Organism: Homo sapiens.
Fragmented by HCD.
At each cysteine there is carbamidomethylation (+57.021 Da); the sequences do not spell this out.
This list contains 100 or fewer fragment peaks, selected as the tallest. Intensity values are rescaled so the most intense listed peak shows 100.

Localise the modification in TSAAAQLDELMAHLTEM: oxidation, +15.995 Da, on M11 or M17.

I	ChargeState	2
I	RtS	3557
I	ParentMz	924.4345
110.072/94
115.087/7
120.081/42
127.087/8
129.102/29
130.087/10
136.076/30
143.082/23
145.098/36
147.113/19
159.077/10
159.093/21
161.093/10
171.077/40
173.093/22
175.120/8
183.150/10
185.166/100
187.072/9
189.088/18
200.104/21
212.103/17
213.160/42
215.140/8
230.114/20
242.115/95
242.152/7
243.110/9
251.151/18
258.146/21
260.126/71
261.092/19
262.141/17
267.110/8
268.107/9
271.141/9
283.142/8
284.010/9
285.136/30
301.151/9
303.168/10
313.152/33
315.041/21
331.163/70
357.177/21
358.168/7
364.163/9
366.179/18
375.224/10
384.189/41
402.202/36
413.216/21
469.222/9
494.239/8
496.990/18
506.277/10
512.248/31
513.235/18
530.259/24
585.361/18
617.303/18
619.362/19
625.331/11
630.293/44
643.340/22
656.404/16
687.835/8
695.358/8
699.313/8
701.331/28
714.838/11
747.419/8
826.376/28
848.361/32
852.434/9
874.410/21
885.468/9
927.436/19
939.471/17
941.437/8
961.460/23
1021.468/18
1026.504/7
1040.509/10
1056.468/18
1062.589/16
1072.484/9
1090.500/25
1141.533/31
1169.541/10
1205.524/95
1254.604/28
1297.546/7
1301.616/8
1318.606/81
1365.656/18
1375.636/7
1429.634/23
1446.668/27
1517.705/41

Site = M11; peptide = TSAAAQLDELM[+15.9949]AHLTEM. Putting the modification on M11 matches y5+ at 630.293 and y6+ at 701.331; putting it on M17 does not.

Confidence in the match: 99%
Ion assignments:
immonium H: 110.072
int(AA-CO): 115.087
int(AA): 143.082
int(SA): 159.077
a2+: 161.093
b2-H2O+: 171.077
b2+: 189.088
int(AQ): 200.104
int(SAA-H2O): 212.103
int(LT): 215.140
int(SAA): 230.114
b3-H2O+: 242.115
int(QL): 242.152
int(HL): 251.151
b3+: 260.126
y2-H2O+: 261.092
int(AAQ): 271.141
int(SAAA): 301.151
a4+: 303.168
b4-H2O+: 313.152
b4+: 331.163
int(QLD): 357.177
b5-H2O+: 384.189
b5+: 402.202
int(LM[+15.9949]AH): 469.222
b6-H2O+: 512.248
b6-NH3+: 513.235
b6+: 530.259
b7-H2O+: 625.331
y5+: 630.293
b7+: 643.340
y6+: 701.331
y12-H2O++: 714.838
y7+: 848.361
y8+: 961.460
y9-CH4SO+: 1026.504
y9-H2O+: 1072.484
y9+: 1090.500
y10+: 1205.524
y11-CH4SO+: 1254.604
y11+: 1318.606
y12-NH3+: 1429.634
y12+: 1446.668
y13+: 1517.705